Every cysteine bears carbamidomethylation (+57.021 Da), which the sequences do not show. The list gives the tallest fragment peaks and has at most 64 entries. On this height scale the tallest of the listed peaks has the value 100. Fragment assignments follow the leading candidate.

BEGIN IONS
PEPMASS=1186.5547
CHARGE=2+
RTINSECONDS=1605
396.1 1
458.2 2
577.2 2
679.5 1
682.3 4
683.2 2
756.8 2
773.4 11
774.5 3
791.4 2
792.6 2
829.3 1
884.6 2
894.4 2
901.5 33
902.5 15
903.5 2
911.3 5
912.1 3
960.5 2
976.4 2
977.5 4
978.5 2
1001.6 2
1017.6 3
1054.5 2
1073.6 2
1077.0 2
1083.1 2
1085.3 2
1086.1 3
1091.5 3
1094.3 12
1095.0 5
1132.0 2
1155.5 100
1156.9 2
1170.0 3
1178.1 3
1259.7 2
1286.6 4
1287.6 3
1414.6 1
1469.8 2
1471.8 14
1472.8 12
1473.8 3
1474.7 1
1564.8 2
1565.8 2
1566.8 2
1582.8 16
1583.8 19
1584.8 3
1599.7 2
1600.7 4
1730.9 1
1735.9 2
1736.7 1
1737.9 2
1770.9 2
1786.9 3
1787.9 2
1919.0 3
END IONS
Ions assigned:
  901.5 y9
  1582.8 y16
  1786.9 y18
  1094.3 y22++
  960.5 b10
  1471.8 b15
  1599.7 b17
  1565.8 y16-NH3
  773.4 y7 or b8-NH3
  902.5 y9 13C
  1472.8 b15 13C
  1566.8 y16-NH3 13C
  1583.8 y16 13C
  1787.9 y18 13C
Candidates:
  GQP[Oxidation]GVMGFP[Oxidation]GPKGNDGAP[Oxidation]GKNGER	very low, 30%
  GQPGVM[Oxidation]GFP[Oxidation]GPKGNDGAP[Oxidation]GKNGER	very low, 5%
The doubt is over which residue is modified.
Observed mass: 2371.095 Da

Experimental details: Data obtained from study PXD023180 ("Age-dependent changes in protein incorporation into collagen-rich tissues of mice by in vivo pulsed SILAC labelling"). The sample analysed here came from Mus musculus. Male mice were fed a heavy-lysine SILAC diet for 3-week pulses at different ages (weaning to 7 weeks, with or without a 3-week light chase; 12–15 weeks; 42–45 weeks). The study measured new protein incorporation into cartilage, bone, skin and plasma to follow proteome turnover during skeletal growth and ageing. Recorded for this sample: treatment: pulsed SILAC heavy lysine diet. The digestion used trypsin. The fragments were produced by CID. Fragment masses are of low resolution, good to about 0.5 m/z.